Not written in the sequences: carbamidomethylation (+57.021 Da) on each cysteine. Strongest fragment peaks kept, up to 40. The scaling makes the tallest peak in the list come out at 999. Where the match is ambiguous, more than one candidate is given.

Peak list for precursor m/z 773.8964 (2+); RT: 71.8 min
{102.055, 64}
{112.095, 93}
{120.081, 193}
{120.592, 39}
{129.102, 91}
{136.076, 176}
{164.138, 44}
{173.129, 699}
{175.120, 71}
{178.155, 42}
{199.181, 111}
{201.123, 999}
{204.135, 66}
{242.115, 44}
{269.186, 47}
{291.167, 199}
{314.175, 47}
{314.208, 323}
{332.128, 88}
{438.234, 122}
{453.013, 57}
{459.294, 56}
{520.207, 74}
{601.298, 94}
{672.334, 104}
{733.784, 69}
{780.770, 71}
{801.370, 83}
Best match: SLLLSTMEAYFSGK
Assignment confidence: confident, 99%
PTMs: none; Elemental formula: C70H111N15O22S; Precursor error: +2.2 ppm; Share of listed intensity explained: 79%; Bond coverage: 8 of 13; Order not fixed by the main ion series: S1-L2, L4-M7, G13-K14
Explained peaks:
E immonium 102.055
F immonium 120.081
y1-H2O 129.102
Y immonium 136.076
a2 173.129
b2 201.123
y2 204.135
y3 291.167
b3 314.208
internal MEA 332.128
y4 438.234
y5 601.298
y6 672.334
y7 801.370

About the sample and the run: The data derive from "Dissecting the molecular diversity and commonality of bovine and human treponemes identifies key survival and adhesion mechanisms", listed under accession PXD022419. Digestion protease: trypsin. Instrument used: Q Exactive.